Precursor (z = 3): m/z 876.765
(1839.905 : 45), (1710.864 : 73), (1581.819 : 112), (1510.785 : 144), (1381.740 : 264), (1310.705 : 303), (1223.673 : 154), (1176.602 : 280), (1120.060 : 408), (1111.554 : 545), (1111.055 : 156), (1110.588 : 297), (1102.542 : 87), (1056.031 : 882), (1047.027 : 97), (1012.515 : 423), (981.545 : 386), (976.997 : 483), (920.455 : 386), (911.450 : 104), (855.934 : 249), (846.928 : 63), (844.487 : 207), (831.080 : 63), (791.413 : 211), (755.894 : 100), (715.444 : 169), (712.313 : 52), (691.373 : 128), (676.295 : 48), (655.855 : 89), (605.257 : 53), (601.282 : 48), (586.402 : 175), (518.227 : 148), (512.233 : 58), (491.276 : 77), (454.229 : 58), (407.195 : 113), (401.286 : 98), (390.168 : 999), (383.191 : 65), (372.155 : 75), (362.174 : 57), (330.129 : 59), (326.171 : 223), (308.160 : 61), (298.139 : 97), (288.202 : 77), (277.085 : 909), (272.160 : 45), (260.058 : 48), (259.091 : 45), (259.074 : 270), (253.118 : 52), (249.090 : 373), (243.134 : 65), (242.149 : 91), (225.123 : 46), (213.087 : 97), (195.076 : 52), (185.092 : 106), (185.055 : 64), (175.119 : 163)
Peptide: M[+15.9949]ELQSALEEAEASLEHEEGKILR
Confidence in the match: firm, 99%
PTMs: oxidation on M1; Formula: C110H182N30O42S; Calculated monoisotopic mass: 2627.2749 Da; Matched intensity: 92%; Cleavages seen: 20 of 22; Source protein: Myosin-7 (MYH7, P12883); Protein positions: 1538-1560; Species: Homo sapiens
Peak labels: [(390.17, "b3"), (277.09, "b2"), (1056.03, "y19++"), (1111.55, "y20-NH3++"), (977.00, "y17++"), (1012.52, "y18++"), (1120.06, "y20++"), (981.55, "y8"), (920.46, "y16++"), (249.09, "a2"), (1310.71, "y11"), (1110.59, "y9"), (1176.60, "y21++"), (259.07, "b2-H2O"), (1381.74, "y12"), (855.93, "y15++"), (326.17, "b3-CH4SO"), (791.41, "y14++"), (844.49, "y7"), (586.40, "y5"), (715.44, "y6"), (175.12, "y1"), (1111.06, "y20-H2O++"), (1223.67, "y10"), (518.23, "b4"), (1510.79, "y13"), (691.37, "y12++"), (1581.82, "y14"), (911.45, "y16-H2O++"), (755.89, "y13++"), (401.29, "y3"), (213.09, "b2-CH4SO"), (1047.03, "y19-H2O++"), (242.15, "internal-LQ"), (655.86, "y11++"), (491.28, "y8++"), (288.20, "y2"), (372.16, "b3-H2O"), (1710.86, "y15"), (243.13, "internal-EL"), (846.93, "y15-H2O++"), (330.13, "internal-EEA"), (454.23, "b4-CH4SO"), (362.17, "a3"), (605.26, "b5"), (676.30, "b6"), (225.12, "internal-EL-H2O"), (1839.91, "y16"), (259.09, "internal-EE"), (272.16, "internal-SAL")]

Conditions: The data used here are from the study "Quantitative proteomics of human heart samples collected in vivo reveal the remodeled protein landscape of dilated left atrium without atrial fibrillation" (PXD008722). Sample species: Homo sapiens. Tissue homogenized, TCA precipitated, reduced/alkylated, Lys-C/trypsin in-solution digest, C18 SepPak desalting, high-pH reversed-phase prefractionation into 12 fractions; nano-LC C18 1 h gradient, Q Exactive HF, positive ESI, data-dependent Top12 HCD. Sample details: material: right atrium biopsy; clinical group: mitral valve regurgitation; fraction: 12. Proteins were cut into peptides with trypsin. Acquired with HCD fragmentation.